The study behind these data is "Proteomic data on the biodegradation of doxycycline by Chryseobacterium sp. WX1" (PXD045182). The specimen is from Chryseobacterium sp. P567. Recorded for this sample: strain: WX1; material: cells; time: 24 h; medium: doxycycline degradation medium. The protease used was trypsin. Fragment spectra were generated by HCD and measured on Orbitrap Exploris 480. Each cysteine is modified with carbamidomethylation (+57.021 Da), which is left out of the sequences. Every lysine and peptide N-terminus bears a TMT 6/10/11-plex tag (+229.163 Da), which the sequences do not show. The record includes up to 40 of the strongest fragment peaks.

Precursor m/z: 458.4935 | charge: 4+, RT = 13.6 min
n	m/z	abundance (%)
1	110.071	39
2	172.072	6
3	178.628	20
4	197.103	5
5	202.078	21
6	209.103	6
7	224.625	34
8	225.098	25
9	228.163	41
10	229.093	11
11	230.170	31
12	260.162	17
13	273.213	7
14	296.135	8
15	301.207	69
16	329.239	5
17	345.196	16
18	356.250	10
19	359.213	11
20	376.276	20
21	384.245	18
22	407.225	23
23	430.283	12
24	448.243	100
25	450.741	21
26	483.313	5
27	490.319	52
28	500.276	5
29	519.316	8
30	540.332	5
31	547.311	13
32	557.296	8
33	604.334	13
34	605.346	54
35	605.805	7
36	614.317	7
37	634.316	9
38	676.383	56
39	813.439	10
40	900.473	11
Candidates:
1. AM[+15.9949]VGNNVSHAN[+0.9840]NK (confidence 0.98)
PTMs: oxidation on M2 and deamidation on N11
Explained intensity: 78%
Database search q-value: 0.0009
Source protein: Large ribosomal subunit protein bL28 (rpmB, A0A1Z3W4J5)
Location: 12-24
Order not shown by the fragments: none
Fragment annotation: 376.276 is y1, 490.319 is y2, 605.346 is y3, 676.383 is y4, 813.439 is y5, 407.225 is y5++, 900.473 is y6, 450.741 is y6++, 500.276 is y7++, 557.296 is y8++, 614.317 is y9++, 301.207 is b1, 448.243 is b2, 547.311 is b3, 604.334 is b4, 605.805 is y9-NH3++, 634.316 is y10-NH3++, 384.245 is b2-CH4SO, 483.313 is b3-CH4SO, 540.332 is b4-CH4SO, 273.213 is a1, 519.316 is a3, 172.072 is GN internal, 197.103 is SH-CO internal, 209.103 is HA internal, 225.098 is SH internal, 229.093 is NN internal, 296.135 is SHA internal, 110.071 is imm H, 230.170 is whole tag